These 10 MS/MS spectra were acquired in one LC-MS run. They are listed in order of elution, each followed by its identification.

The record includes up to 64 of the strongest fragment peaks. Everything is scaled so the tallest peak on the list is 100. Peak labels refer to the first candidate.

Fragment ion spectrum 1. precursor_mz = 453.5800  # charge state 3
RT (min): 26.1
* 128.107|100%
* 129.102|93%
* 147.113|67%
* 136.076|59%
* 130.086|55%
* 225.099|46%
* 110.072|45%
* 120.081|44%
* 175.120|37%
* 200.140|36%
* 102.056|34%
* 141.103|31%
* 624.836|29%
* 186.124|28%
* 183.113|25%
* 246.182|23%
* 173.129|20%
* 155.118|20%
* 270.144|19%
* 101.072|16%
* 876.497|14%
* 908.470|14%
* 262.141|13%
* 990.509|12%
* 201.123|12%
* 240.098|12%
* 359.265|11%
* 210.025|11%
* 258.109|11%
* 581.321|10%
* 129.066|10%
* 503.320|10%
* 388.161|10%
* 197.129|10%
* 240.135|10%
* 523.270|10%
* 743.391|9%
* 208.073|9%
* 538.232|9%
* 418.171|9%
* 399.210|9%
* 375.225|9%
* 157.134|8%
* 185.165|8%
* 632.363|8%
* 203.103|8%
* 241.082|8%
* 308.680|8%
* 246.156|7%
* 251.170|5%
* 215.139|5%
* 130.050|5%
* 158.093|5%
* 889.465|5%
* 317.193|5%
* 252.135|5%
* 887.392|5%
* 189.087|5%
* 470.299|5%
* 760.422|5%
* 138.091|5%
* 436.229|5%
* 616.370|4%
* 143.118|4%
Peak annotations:
147.113 y1 +K
262.141 y2 +D
375.225 y3 +I
503.320 y4 +K
632.363 y5 +E
760.422 y6 +Q
889.465 y7 +E
990.509 y8 +T
270.144 b2 +(ac)-LN
129.102 y1-H2O
130.086 y1-NH3
743.391 y6-NH3
436.229 y7-H2O 2+
252.135 b2-H2O
128.107 a1
101.072 imm(Q)
102.056 imm(E)
Putative IDs:
1. (ac)-LNVTEQEKIDK (90%)

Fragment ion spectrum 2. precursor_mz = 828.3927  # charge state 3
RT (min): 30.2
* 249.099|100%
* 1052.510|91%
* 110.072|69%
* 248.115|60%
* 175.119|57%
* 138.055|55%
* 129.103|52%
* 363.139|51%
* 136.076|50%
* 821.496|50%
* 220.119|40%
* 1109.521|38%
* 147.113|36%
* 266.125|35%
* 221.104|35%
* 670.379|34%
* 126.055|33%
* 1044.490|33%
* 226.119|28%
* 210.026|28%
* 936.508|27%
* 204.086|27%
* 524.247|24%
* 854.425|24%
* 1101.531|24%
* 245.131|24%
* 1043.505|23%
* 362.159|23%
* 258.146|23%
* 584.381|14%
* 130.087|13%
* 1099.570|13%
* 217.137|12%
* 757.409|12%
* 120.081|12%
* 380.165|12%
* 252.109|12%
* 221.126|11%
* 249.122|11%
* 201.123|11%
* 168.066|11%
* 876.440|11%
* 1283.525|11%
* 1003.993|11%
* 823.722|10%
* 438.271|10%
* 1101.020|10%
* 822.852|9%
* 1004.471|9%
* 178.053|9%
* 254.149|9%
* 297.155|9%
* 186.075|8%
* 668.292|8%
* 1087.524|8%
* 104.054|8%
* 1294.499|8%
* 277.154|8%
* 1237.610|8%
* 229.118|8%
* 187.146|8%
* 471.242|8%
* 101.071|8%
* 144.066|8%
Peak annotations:
175.119 y1 +R
821.496 y7
936.508 y8 +D
1099.570 y9 +Y
854.425 y14 2+
1003.993 y17 2+ +PSD
1052.510 y18 2+ +P
1109.521 y19 2+ +N
266.125 b2 +QH
380.165 b3 +N
1043.505 y18-H2O 2+
1101.020 y19-NH3 2+
248.115 b2-H2O
249.099 b2-NH3
362.159 b3-H2O
363.139 b3-NH3
822.852 b14-H2O 2+
101.071 a1
249.122 int. FT
252.109 int. HN
110.072 imm(H)
120.081 imm(F)
136.076 imm(Y)
1101.531 y19-NH3 2+ isotope
Putative IDs:
1. QHNPPSDRDAEHYDTAILFTR (90%)

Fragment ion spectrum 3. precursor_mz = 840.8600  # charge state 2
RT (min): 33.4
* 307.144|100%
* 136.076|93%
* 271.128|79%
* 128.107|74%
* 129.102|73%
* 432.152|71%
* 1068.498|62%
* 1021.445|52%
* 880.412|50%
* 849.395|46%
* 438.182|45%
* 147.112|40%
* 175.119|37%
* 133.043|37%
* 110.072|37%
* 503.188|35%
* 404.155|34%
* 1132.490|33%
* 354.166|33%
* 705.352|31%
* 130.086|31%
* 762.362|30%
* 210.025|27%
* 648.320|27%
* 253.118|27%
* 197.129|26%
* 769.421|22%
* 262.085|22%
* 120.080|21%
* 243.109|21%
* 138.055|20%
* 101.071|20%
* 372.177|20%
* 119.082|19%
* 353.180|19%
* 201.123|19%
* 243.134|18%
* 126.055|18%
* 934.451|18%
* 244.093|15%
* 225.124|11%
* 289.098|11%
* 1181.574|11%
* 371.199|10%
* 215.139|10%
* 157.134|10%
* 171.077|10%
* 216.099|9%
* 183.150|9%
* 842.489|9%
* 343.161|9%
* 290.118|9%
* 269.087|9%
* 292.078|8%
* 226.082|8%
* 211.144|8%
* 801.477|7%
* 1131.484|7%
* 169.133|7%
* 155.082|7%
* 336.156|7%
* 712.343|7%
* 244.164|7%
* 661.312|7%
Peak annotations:
147.112 y1 +K
307.144 y2 +C(cam)
438.182 y3 +M
648.320 y5 +PL
762.362 y7 +GG
849.395 y8 +S
1021.445 y10 +GD
271.128 b2 +(ac)-ID
372.177 b3 +T
129.102 y1-H2O
130.086 y1-NH3
290.118 y2-NH3
1131.484 y11-H2O
253.118 b2-H2O
354.166 b3-H2O
128.107 a1
243.134 a2
155.082 int. GP
183.150 int. PL-CO
211.144 int. PL
262.085 int. TC(cam)
289.098 int. C(cam)Q
292.078 int. MC(cam)
101.071 imm(Q)
133.043 imm(C(cam))
Putative IDs:
1. (ac)-IDTC(cam)QGDSGGPLMC(cam)K (90%)

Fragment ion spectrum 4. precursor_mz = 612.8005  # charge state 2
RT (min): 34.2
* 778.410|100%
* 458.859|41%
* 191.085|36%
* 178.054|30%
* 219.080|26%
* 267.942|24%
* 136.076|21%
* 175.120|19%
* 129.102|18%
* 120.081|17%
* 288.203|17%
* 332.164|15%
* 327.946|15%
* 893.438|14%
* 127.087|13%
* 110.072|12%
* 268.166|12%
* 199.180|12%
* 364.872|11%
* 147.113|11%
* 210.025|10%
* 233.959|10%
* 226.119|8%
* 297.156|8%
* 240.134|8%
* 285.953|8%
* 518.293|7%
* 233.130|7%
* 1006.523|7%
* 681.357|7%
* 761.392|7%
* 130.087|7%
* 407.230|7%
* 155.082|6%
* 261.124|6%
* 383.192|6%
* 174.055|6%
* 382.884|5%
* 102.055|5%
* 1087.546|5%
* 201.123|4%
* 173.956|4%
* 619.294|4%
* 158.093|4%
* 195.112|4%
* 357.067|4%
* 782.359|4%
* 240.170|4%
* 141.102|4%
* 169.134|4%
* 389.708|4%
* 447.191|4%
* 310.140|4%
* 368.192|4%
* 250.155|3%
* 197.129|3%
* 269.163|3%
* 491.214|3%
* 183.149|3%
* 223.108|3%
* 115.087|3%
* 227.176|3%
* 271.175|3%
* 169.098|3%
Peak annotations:
175.120 y1 +R
288.203 y2 +L
518.293 y4 +TE
681.357 y5 +Y
778.410 y6 +P
389.708 y6 2+
893.438 y7 +D
1006.523 y8 +L
219.080 b2 +M(ox)A
332.164 b3 +L
447.191 b4 +D
158.093 y1-NH3
271.175 y2-NH3
155.082 b2-CH4SO
268.166 b3-CH4SO
383.192 b4-CH4SO
191.085 a2
233.130 int. PY-CO
261.124 int. PY
491.214 int. PYTE
102.055 imm(E)
136.076 imm(Y)
Putative IDs:
1. M(ox)ALDPYTELR (99%)

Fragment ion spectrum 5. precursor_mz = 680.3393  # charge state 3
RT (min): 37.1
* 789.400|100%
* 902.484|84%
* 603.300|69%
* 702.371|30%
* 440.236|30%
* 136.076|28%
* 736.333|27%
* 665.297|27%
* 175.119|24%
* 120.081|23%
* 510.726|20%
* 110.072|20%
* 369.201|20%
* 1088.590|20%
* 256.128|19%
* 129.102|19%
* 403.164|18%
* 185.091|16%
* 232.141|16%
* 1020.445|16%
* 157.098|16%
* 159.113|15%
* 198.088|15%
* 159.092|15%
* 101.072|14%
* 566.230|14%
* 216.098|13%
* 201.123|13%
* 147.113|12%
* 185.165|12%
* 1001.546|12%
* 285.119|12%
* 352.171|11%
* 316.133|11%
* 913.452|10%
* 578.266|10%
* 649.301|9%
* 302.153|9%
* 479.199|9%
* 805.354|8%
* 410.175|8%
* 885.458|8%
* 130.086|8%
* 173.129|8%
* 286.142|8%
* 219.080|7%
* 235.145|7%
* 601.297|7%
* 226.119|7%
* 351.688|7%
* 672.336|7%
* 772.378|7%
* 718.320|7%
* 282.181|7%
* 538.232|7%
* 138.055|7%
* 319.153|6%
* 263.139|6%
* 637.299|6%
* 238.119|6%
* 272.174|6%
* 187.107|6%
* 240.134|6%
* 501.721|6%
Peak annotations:
175.119 y1 +R
232.141 y2 +G
369.201 y3 +H
440.236 y4 +A
603.300 y5 +Y
302.153 y5 2+
702.371 y6 +V
351.688 y6 2+
789.400 y7 +S
902.484 y8 +L
1001.546 y9 +V
1088.590 y10 +S
185.091 b2 +SP
256.128 b3 +A
403.164 b4 +M(ox)
566.230 b5 +Y
665.297 b6 +V
736.333 b7 +A
352.171 y3-NH3
772.378 y7-NH3
885.458 y8-NH3
238.119 b3-H2O
601.297 b6-CH4SO
672.336 b7-CH4SO
718.320 b7-H2O
805.354 b8-H2O
1020.445 b10-H2O
157.098 a2
538.232 a5
637.299 a6
159.113 int. SV-CO
173.129 int. LS-CO
187.107 int. SV
198.088 int. SQ-H2O
201.123 int. LS
216.098 int. SQ
219.080 int. AM(ox)
235.145 int. YV-CO
263.139 int. YV
316.133 int. PAM(ox)
410.175 int. M(ox)YV
479.199 int. PAM(ox)Y
578.266 int. PAM(ox)YV
649.301 int. PAM(ox)YVA
101.072 imm(Q)
110.072 imm(H)
136.076 imm(Y)
Putative IDs:
1. SPAM(ox)YVASQSVLSVYAHGR (98%)

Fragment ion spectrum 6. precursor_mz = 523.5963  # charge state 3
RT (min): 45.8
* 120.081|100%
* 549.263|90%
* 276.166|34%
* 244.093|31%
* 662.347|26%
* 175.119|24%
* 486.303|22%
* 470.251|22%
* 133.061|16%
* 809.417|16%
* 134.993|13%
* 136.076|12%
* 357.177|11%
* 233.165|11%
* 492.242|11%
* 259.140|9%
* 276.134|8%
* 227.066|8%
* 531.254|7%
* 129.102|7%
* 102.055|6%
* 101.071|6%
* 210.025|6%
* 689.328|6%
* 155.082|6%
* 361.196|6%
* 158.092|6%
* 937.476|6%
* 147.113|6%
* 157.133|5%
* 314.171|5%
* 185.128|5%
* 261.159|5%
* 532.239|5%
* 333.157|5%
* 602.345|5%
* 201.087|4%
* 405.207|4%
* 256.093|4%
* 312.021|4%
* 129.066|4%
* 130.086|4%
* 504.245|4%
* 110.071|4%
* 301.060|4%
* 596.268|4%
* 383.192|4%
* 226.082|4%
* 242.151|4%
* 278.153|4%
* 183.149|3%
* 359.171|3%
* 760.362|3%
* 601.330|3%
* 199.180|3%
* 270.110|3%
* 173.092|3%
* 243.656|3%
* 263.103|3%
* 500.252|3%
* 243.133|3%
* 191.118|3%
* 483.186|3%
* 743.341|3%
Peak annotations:
175.119 y1 +R
276.166 y2 +T
405.207 y3 +E
492.242 y4 +S
549.263 y5 +G
662.347 y6 +L
809.417 y7 +F
937.476 y9 +GA
244.093 b2 +DQ
357.177 b3 +L
504.245 b4 +F
689.328 b6 +QG
760.362 b7 +A
158.092 y1-NH3
259.140 y2-NH3
531.254 y5-H2O
532.239 y5-NH3
226.082 b2-H2O
227.066 b2-NH3
743.341 b7-NH3
129.066 int. GA
233.165 int. LF-CO
242.151 int. QL
261.159 int. LF
276.134 int. FQ
333.157 int. FQG
101.071 imm(Q)
102.055 imm(E)
120.081 imm(F)
Putative IDs:
1. DQLFQGAFLGSETR (99%)

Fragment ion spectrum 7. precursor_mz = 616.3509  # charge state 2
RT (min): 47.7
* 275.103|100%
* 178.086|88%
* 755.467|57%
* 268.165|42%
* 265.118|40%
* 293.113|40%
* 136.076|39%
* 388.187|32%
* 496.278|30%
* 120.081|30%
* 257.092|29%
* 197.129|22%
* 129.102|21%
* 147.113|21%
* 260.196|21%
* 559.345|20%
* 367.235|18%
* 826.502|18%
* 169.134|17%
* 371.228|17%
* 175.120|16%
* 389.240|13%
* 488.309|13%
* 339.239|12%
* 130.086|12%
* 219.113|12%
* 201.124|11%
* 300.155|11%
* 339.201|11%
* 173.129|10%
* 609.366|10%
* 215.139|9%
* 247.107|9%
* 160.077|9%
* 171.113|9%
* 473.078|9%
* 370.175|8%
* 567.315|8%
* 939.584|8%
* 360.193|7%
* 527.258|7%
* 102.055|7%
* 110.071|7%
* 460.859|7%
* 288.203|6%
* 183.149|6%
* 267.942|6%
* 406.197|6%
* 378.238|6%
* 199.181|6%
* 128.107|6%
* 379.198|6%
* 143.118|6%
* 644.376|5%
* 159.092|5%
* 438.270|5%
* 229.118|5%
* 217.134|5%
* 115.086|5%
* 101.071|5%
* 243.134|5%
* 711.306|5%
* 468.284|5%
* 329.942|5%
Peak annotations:
147.113 y1 +K
260.196 y2 +L
389.240 y3 +E
488.309 y4 +V
559.345 y5 +A
755.467 y7 +PV
378.238 y7 2+
826.502 y8 +A
939.584 y9 +L
293.113 b2 +(ac)-YS
406.197 b3 +L
129.102 y1-H2O
130.086 y1-NH3
371.228 y3-H2O
275.103 b2-H2O
388.187 b3-H2O
178.086 a1
265.118 a2
143.118 int. VA-CO
169.134 int. PV-CO
171.113 int. VA
173.129 int. SL-CO
197.129 int. PV
201.124 int. SL
215.139 int. EL-CO
229.118 int. VE
243.134 int. EL
268.165 int. APV
300.155 int. AVE
339.201 int. APVA
367.235 int. PVAV
496.278 int. PVAVE
102.055 imm(E)
136.076 imm(Y)
Putative IDs:
1. (ac)-YSLAPVAVELK (99%)

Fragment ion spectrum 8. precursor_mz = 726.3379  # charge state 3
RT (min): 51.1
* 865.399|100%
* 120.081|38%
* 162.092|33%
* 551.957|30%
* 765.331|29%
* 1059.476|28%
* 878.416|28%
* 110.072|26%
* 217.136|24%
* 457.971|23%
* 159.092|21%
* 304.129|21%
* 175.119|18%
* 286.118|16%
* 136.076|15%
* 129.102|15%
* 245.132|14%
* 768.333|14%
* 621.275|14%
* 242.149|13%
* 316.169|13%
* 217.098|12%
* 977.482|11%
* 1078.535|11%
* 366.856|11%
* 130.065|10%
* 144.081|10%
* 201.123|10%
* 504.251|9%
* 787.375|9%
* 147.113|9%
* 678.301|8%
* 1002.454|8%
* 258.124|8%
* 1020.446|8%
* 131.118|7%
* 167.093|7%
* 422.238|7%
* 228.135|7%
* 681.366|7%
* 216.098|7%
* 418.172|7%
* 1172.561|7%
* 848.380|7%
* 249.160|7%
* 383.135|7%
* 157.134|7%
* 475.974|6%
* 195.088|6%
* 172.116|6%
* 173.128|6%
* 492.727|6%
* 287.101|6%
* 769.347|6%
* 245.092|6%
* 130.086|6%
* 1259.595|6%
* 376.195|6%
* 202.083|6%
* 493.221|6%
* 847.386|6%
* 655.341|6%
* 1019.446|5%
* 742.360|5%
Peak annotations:
175.119 y1 +R
493.221 y4 +TGC(cam)
621.275 y6 +GA
865.399 y8 +PF
1002.454 y9 +H
1059.476 y10 +G
1172.561 y11 +L
1259.595 y12 +S
787.375 y16 2+
304.129 b2 +(ac)-FN
418.172 b3 +N
847.386 y8-H2O
848.380 y8-NH3
492.727 y9-H2O 2+
286.118 b2-H2O
287.101 b2-NH3
162.092 a1
167.093 int. GH-CO
173.128 int. SL-CO
195.088 int. GH
201.123 int. SL
202.083 int. GGS
110.072 imm(H)
120.081 imm(F)
159.092 imm(W)
Putative IDs:
1. (ac)-FNNWGGSLSLGHPFGATGC(cam)R (99%)

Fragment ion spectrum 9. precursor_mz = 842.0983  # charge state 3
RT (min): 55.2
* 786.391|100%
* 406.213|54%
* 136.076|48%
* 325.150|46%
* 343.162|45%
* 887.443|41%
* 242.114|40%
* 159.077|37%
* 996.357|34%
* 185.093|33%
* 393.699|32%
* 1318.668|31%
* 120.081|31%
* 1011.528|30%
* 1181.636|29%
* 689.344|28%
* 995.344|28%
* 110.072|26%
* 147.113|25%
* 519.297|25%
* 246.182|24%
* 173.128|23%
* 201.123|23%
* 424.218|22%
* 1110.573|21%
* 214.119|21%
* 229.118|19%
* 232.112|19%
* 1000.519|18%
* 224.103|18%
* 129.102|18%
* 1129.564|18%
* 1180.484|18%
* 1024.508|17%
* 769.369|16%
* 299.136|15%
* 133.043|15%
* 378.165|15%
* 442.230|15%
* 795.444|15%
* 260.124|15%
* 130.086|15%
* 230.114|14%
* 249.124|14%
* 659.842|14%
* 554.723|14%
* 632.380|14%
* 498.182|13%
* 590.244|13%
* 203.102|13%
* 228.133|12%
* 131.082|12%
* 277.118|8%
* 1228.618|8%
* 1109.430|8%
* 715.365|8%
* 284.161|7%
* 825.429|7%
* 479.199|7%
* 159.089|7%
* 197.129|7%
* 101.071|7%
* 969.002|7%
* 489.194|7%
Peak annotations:
147.113 y1 +K
246.182 y2 +V
406.213 y3 +C(cam)
519.297 y4 +L
632.380 y5 +L
795.444 y6 +Y
1011.528 y8 +SE
1110.573 y9 +V
1181.636 y10 +A
1318.668 y11 +H
659.842 y11 2+
969.002 y16 2+
159.077 b2 +TG
260.124 b3 +T
689.344 b7
129.102 y1-H2O
130.086 y1-NH3
715.365 y12-NH3 2+
1024.508 y17-NH3 2+
242.114 b3-H2O
343.162 b4-H2O
442.230 b5-H2O
131.082 a2
173.128 int. TV-CO
185.093 int. TT-H2O
201.123 int. TV
203.102 int. TT
228.133 int. VQ
230.114 int. QT
249.124 int. TF
277.118 int. FE
378.165 int. TFE
101.071 imm(Q)
110.072 imm(H)
120.081 imm(F)
133.043 imm(C(cam))
136.076 imm(Y)
Putative IDs:
1. TGTTVQTFELQHAVSEYLLC(cam)VK (99%)

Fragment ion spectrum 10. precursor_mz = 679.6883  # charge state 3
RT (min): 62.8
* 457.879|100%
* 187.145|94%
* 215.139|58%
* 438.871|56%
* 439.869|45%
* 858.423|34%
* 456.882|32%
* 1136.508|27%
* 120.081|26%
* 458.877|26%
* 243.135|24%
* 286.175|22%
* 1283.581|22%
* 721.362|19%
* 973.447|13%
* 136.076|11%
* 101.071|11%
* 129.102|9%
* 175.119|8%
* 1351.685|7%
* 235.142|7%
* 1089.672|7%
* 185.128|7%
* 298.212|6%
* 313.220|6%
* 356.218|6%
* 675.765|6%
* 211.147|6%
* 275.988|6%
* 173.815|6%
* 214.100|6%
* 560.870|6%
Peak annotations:
175.119 y1 +R
721.362 y6
858.423 y7 +H
973.447 y8 +D
1136.508 y9 +Y
1283.581 y10 +F
215.139 b2 +TL
286.175 b3 +A
187.145 a2
185.128 int. LA
243.135 int. LE
298.212 int. LAL
356.218 int. LLE
101.071 imm(Q)
120.081 imm(F)
136.076 imm(Y)
Putative IDs:
1. TLALLELFYDHSSQMLR (99%)

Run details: The sample was taken from Homo sapiens. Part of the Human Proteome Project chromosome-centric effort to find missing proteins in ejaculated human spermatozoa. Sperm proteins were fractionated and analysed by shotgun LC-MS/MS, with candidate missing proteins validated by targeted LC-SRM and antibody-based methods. Sample conditions: material: ejaculated spermatozoa. Digestion was done with trypsin. Acquired with HCD fragmentation.